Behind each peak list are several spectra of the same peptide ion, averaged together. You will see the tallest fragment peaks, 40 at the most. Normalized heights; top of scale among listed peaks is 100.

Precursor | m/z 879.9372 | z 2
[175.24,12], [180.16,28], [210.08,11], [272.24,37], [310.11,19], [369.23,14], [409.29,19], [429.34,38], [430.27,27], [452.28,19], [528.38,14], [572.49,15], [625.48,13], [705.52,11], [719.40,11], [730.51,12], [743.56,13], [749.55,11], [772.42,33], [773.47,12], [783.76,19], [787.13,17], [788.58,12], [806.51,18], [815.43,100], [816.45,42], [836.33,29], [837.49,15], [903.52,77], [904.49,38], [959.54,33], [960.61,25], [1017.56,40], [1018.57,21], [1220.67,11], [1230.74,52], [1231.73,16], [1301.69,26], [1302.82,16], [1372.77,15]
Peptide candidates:
#1 ADLSAAGGVNPPHYHPR	secure, 99%
Elemental formula: C77H115N25O23
Calculated mass: 1757.8598 Da
Intensity explained: 45%
Bond coverage: 11 of 16
Fragment ions:
175.24,y1
272.24,y2 or a3
369.23,b4-H2O
409.29,y3
572.49,y4
730.51,y14^2
787.13,y15^2
806.51,y6
903.52,y7
904.49,y7 M+1
1017.56,y8
1018.57,y8 M+1
1230.74,y11
1231.73,y11 M+1
1301.69,y12
1302.82,y12 M+1
1372.77,y13

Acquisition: The sample derives from Zea mays. MS/MS fragmentation: HCD. Fragment tolerance: 0.5 m/z.